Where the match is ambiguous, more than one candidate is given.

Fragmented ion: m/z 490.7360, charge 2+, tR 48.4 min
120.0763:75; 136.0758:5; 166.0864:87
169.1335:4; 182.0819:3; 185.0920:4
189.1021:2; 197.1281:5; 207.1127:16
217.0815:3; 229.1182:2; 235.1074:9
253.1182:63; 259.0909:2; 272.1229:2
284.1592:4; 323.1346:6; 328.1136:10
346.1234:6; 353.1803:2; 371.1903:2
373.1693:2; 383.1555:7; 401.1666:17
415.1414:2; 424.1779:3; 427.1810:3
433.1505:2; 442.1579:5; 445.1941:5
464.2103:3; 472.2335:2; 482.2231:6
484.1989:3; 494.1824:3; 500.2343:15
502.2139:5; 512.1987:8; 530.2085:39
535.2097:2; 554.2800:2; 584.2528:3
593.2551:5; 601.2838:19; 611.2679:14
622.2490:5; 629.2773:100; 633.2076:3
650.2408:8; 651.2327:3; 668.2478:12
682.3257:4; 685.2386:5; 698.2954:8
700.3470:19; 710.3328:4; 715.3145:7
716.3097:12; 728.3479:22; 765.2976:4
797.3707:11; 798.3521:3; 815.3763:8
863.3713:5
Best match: VPSSEEVSF - 99%
PTMs: none; Elemental formula: C43H65N9O17; Calculated monoisotopic mass: 979.4498 Da; Precursor error: +7.7 ppm; Intensity explained: 67%; Cleavages seen: 7 of 8; Protein: Proteasome activator complex subunit 4 (PSME4, Q14997); Position in protein: 771-779; Taxon: Homo sapiens; Neutral mass: 979.457 Da; Order not shown by the fragments: V1-P2
What each peak is:
120.0763:75 (n/a); 136.0758:5 (n/a); 166.0864:87 (y1)
169.1335:4 (a2); 182.0819:3 (n/a); 185.0920:4 (int PS)
189.1021:2 (n/a); 197.1281:5 (b2); 207.1127:16 (n/a)
217.0815:3 (int SE); 229.1182:2 (int EV); 235.1074:9 (y2-18)
253.1182:63 (y2); 259.0909:2 (int EE); 272.1229:2 (int PSS)
284.1592:4 (b3); 323.1346:6 (n/a); 328.1136:10 (int SEE-18)
346.1234:6 (int SEE); 353.1803:2 (b4-18); 371.1903:2 (b4)
373.1693:2 (n/a); 383.1555:7 (n/a); 401.1666:17 (int PSSE)
415.1414:2 (n/a); 424.1779:3 (n/a); 427.1810:3 (n/a)
433.1505:2 (n/a); 442.1579:5 (n/a); 445.1941:5 (int SEEV)
464.2103:3 (n/a); 472.2335:2 (n/a); 482.2231:6 (prec-17^2)
484.1989:3 (n/a); 494.1824:3 (n/a); 500.2343:15 (b5)
502.2139:5 (n/a); 512.1987:8 (n/a); 530.2085:39 (int PSSEE)
535.2097:2 (n/a); 554.2800:2 (n/a); 584.2528:3 (n/a)
593.2551:5 (n/a); 601.2838:19 (a6); 611.2679:14 (b6-18)
622.2490:5 (n/a); 629.2773:100 (b6); 633.2076:3 (n/a)
650.2408:8 (n/a); 651.2327:3 (n/a); 668.2478:12 (n/a)
682.3257:4 (n/a); 685.2386:5 (n/a); 698.2954:8 (n/a)
700.3470:19 (a7); 710.3328:4 (b7-18); 715.3145:7 (n/a)
716.3097:12 (n/a); 728.3479:22 (b7); 765.2976:4 (n/a)
797.3707:11 (b8-18); 798.3521:3 (n/a); 815.3763:8 (b8)
863.3713:5 (y8-18)

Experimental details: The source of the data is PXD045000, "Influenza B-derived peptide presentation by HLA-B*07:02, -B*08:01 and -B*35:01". Sample: Homo sapiens. Cryomilled cell lysis, HLA-I immunoaffinity purification with W6/32, acid elution, RP-HPLC fractionation pooled into 9 pools, iRT peptides spiked; DDA LC-MS/MS on Q Exactive Plus. Sample details: strain: C1R.B*35:01; material: B-lymphoblastoid cells; genotype: transfected with HLA-B*35:01; treatment: uninfected; extract: HLA class I peptides immunopurified with W6/32 antibody; fraction: pool 5. Proteolytic digestion was not part of the sample preparation.